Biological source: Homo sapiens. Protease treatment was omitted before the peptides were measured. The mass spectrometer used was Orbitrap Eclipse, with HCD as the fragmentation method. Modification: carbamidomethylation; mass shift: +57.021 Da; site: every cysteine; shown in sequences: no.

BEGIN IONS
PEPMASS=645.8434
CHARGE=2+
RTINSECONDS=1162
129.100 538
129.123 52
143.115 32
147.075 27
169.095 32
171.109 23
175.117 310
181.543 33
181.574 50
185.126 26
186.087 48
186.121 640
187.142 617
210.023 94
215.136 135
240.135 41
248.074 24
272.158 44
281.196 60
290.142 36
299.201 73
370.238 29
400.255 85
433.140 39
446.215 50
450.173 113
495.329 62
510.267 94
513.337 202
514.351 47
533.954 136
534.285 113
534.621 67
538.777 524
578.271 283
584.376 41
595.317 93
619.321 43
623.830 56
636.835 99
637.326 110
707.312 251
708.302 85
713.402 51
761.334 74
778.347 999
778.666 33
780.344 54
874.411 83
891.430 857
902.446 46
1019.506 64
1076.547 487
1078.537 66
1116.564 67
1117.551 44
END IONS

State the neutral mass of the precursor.
The m/z less the proton mass (1.00728), all multiplied by 2, is 1289.672 Da.

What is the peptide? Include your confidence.
TLGKIAEKCDR (high)

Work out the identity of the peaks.
y1 = 175.117; internal IA = 185.126; internal GK = 186.121; a2 = 187.142; b2 = 215.136; b3 = 272.158; y2 = 290.142; b4 = 400.255; y3-NH3 = 433.140; y7^2 = 446.215; y3 = 450.173; b5-H2O = 495.329; y8^2 = 510.267; b5 = 513.337; y9^2 = 538.777; y4 = 578.271; b6 = 584.376; y10^2 = 595.317; p-H2O^2 = 636.835; p-NH3^2 = 637.326; y5 = 707.312; b7 = 713.402; y6-NH3 = 761.334; y6 = 778.347; y7-NH3 = 874.411; y7 = 891.430; y9 = 1076.547; b10 = 1116.564

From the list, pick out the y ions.
y1, y2, y3, y4, y5, y6, y7, y8, y9 and y10.